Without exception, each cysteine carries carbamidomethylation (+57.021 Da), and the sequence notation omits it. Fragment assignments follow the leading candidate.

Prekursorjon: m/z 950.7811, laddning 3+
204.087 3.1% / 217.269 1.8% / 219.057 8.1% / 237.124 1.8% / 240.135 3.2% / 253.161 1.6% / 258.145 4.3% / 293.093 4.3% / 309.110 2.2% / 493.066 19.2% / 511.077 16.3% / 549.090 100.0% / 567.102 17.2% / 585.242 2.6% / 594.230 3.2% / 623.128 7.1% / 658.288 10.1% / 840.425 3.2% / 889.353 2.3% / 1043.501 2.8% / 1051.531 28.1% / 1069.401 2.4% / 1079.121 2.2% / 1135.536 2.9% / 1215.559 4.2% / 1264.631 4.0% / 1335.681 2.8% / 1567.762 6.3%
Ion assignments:
- 1051.53: y(8)
- 1264.63: y(10) +NV
- 1335.68: y(11) +A
- 1567.76: y(13) +TM
- 1135.54: y(21)^2+
- 1215.56: y(22)^2+ +C
- 258.15: b(3) +GVT
- 240.14: b(3)-H2O
Putative peptide: GVTYCGESAASSLTMANVPWHEEVVR
Confidence: 0.90
Molecular formula: C122H188N34O41S2
Share of listed intensity explained: 21%
Taxon: Mus musculus

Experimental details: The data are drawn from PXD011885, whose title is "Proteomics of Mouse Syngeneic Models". Organism(s): Mus musculus. Sample details: strain: LLCsr; tumor type: lung cancer; extract: membrane-enriched fraction. Digestion protease: trypsin. Instrument and fragmentation method: Q Exactive, HCD.